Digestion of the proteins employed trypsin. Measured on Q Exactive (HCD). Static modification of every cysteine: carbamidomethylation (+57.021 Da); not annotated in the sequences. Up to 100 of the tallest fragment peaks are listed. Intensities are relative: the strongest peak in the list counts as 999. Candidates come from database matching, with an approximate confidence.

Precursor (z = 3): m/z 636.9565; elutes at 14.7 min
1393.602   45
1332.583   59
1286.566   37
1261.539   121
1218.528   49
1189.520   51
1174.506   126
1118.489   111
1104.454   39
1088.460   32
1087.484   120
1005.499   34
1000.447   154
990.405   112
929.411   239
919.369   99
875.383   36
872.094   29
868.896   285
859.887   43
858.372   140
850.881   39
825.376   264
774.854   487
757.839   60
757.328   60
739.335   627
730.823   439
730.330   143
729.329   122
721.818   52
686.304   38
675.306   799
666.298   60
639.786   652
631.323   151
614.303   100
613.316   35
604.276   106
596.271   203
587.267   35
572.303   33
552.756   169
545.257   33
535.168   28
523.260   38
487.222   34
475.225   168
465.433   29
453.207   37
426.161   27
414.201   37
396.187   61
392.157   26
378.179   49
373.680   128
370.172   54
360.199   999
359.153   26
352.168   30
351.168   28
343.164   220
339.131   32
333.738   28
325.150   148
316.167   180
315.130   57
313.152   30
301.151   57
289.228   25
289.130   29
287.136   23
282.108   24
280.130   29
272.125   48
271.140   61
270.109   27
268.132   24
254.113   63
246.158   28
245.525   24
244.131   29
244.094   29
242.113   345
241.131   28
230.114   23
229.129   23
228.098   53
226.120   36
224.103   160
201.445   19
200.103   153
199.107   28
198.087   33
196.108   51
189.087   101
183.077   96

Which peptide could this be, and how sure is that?
ATSTAQASSSAAEDRDGGAR, probability 0.90

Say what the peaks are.
| m/z | ion |
|---|---|
| 246.158 | y2 +AR |
| 360.199 | y4 +GG |
| 475.225 | y5 +D |
| 631.323 | y6 +R |
| 316.167 | y6^2 |
| 373.680 | y7^2 +D |
| 552.756 | y11^2 |
| 596.271 | y12^2 +S |
| 639.786 | y13^2 +S |
| 675.306 | y14^2 +A |
| 739.335 | y15^2 +Q |
| 774.854 | y16^2 +A |
| 825.376 | y17^2 +T |
| 868.896 | y18^2 +S |
| 229.129 | y2-NH3 |
| 613.316 | y6-H2O |
| 614.303 | y6-NH3 |
| 729.329 | y7-NH3 |
| 858.372 | y8-NH3 |
| 929.411 | y9-NH3 |
| 1000.447 | y10-NH3 |
| 1087.484 | y11-NH3 |
| 1174.506 | y12-NH3 |
| 587.267 | y12-H2O^2 |
| 1332.583 | y14-NH3 |
| 666.298 | y14-H2O^2 |
| 730.330 | y15-H2O^2 |
| 730.823 | y15-NH3^2 |
| 859.887 | y18-H2O^2 |
| 242.113 | b3-H2O |
| 343.164 | b4-H2O |
| 414.201 | b5-H2O |
| 189.087 | int. TS |
| 200.103 | int. AQ |
| 230.114 | int. SAA |
| 254.113 | int. AAE-H2O |
| 271.140 | int. AQA |
| 272.125 | int. AAE |
| 287.136 | int. QAS |
| 301.151 | int. TAQ |
| 359.153 | int. SAAE |

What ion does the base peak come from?
m/z 360.199 is y4: the last 4 residues (GGAR), charge 1+.

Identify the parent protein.
Non-specific serine/threonine protein kinase (LMXM_16_1340, E9AQU5), residues 3515 to 3534.

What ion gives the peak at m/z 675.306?
The ion observed at m/z 675.306 is y14^2. It represents the last 14 residues (ASSSAAEDRDGGAR), charge 2+.